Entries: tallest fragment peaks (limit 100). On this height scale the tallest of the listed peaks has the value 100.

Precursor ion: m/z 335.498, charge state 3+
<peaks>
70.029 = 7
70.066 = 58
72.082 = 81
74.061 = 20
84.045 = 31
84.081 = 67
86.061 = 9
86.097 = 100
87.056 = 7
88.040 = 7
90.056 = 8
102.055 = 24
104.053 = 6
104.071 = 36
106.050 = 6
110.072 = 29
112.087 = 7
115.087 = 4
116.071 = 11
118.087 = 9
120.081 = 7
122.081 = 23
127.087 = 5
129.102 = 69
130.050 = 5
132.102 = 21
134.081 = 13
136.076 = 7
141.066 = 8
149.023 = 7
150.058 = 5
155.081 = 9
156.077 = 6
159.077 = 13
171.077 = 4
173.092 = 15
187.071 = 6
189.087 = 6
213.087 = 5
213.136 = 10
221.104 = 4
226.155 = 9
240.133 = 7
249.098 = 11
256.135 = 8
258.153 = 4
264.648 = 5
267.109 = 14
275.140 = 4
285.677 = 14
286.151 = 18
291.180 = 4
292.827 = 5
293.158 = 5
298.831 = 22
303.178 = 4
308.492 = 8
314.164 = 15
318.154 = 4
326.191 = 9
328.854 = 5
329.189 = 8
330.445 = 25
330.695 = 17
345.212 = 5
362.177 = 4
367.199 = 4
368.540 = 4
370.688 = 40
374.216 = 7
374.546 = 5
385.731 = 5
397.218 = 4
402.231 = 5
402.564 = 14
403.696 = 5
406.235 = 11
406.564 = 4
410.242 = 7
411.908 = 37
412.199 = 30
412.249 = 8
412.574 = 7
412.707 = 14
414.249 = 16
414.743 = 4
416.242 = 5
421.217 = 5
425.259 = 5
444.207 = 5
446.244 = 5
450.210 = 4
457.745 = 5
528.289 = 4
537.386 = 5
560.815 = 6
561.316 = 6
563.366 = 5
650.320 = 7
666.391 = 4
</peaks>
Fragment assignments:
ion	m/z
y1 +V	118.087
b2 +RE	286.151
b3 +K	414.249
b4 +N	528.289
b4++	264.648
b6++ +PD	370.688
b7++ +M[+15.9949]	444.207
b3-NH3	397.218
b4-NH3++	256.135
b6-NH3++	362.177
prec-CH4SO+++	314.164
imm. P	70.066
imm. V	72.082
imm. E-H2O	84.045
imm. K-NH3	84.081
imm. N	87.056
imm. D	88.040
imm. E	102.055
imm. M	104.053
imm. R-NH3	112.087
Match: REKNPDM[+15.9949]V
Match confidence: 95%
Modified residues: oxidation on M7; Calculated monoisotopic mass: 1003.4757 Da; Share of listed intensity explained: 32%; Backbone bonds with an ion: 5 of 7; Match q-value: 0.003; Precursor neutral mass: 1003.472 Da

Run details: Species of origin: Homo sapiens. Sample conditions: strain: HMy2.C1R transfected with HLA-B*40:02; material: B lymphoblastoid cells; extract: HLA class I-bound peptides (W6/32 immunoaffinity, acid elution). The peptides were not produced by a protease digestion step. The instrument in this experiment was Q Exactive; ions were fragmented by HCD.